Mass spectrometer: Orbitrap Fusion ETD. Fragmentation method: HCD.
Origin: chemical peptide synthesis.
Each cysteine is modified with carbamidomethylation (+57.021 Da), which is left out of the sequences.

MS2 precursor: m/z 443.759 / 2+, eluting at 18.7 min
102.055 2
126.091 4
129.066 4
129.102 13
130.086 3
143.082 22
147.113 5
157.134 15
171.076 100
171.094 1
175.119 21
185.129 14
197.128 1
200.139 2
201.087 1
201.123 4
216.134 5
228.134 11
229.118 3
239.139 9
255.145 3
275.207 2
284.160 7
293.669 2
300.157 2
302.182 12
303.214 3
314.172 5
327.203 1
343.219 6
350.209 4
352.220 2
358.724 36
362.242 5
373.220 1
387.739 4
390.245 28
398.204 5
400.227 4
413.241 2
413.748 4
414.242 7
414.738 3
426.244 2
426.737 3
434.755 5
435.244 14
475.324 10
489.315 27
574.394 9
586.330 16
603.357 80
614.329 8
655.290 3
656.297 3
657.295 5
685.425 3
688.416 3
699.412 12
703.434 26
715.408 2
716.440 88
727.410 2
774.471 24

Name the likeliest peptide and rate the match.
(ac)-QINVSKR (good, 90%)

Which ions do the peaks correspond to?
{"175.119": "y1", "303.214": "y2", "390.245": "y3", "489.315": "y4", "603.357": "y5", "302.182": "y5^2", "716.440": "y6", "358.724": "y6^2", "171.076": "b1", "284.160": "b2", "398.204": "b3", "373.220": "y3-17", "586.330": "y5-17", "293.669": "y5-17^2", "699.412": "y6-17", "350.209": "y6-17^2", "143.082": "a1", "434.755": "prec-18^2", "435.244": "prec-17^2", "200.139": "internal-IN-28", "216.134": "internal-SK", "228.134": "internal-IN", "327.203": "internal-INV"}

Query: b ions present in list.
b1, b2 and b3.

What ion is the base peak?
Ion b1 is the peak at m/z 171.076: the first residue (Q), charge 1+.

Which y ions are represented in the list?
y1, y2, y3, y4, y5 and y6.

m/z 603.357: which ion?
m/z 603.357 corresponds to y5, i.e. the last 5 residues (NVSKR), charge 1+.